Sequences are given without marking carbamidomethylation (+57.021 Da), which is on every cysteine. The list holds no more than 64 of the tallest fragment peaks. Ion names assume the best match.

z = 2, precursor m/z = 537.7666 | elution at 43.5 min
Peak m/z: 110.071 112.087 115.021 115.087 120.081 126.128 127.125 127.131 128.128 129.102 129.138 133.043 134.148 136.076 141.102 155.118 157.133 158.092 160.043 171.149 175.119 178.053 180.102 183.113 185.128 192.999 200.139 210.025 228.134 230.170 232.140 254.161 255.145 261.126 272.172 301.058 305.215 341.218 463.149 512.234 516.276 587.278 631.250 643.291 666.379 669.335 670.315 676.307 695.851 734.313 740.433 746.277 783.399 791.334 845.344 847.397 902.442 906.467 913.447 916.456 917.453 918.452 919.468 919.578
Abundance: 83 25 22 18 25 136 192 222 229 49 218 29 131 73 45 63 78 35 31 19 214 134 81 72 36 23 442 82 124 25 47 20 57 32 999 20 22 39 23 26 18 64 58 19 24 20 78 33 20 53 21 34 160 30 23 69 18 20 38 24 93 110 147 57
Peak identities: 272.172 y2+, 200.139 a2+, 175.119 y1+, 783.399 y7-CH4SO+, 228.134 b2+, 670.315 y6-CH4SO+, 847.397 y7+, 587.278 y5+, 255.145 y2-NH3+, 734.313 y6+, 341.218 b3+, 158.092 y1-NH3+, 112.087 Imm-R-NH3, 463.149 int(M(ox)AED), 254.161 y2-H2O+
Top hit: NILM(ox)AEDPR [very strong]
Molecular formula: C44H75N13O16S | Theoretical neutral mass: 1073.5175 Da | Precursor error: +1.0 ppm | Intensity explained: 44% | Cleavages seen: 5 of 8 | Source protein: Titin (Ttn, A2ASS6) | Organism: Mus musculus | Neutral mass: 1073.519 Da | Stretches of unproven order: N1-I2, A5-D7

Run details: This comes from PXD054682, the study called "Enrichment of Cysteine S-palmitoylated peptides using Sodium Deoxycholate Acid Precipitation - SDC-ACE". The study's record names Acyrthosiphon pisum and Mus musculus. Experimental condition: material: tissue membrane protein fraction (pooled TMT mix of six tissues); tmt channels: kidney, heart, brain, liver, brown adipose tissue, white adipose tissue (2 replicates each), tissue mixture; extract: SDC-ACE enriched de-palmitoylated peptides; method: TMTpro labelling, high pH RP fractionation, Orbitrap Exploris 480, HCD; fraction: high pH fraction 01. Proteins were proteolysed with trypsin. Frag. method: HCD.